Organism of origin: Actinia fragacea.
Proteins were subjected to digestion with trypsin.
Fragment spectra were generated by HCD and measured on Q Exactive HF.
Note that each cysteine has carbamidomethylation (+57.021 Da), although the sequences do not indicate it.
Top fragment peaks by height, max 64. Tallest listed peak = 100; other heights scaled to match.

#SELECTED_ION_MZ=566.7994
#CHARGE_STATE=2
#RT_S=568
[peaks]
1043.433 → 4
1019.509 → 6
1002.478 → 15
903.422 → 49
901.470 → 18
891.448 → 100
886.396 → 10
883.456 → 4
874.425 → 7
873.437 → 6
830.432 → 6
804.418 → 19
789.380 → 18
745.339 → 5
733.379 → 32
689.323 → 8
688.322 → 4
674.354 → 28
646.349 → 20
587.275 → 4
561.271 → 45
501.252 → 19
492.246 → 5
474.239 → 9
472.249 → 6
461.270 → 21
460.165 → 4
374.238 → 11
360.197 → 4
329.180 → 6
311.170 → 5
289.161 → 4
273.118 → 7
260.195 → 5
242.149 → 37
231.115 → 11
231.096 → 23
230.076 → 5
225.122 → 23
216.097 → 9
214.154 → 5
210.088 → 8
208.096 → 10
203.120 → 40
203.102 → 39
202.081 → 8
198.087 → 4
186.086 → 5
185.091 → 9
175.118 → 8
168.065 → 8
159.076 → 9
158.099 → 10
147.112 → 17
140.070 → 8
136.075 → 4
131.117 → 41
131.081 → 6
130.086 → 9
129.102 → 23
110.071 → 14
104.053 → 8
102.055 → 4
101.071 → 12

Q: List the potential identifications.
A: IQSASGQSNLK, near certain, 99%

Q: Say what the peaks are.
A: imm(Q) at 101.071, y1-H2O at 129.102, y1-NH3 at 130.086, y1 at 147.112, internal ASG-H2O at 198.087, a2 at 214.154, internal ASG at 216.097, b2-NH3 at 225.122, b2 at 242.149, y2 at 260.195, internal SGQ at 273.118, b3-H2O at 311.170, b3 at 329.180, y3 at 374.238, y4 at 461.270, y10-H2O 2+ at 501.252, y6 at 646.349, y7 at 733.379, y8 at 804.418, y9-H2O at 873.437, y9-NH3 at 874.425, y9 at 891.448, y10-NH3 at 1002.478, y10 at 1019.509

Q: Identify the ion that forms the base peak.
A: The annotation at m/z 891.448 is y9, which stands for the last 9 residues (SASGQSNLK), charge 1+.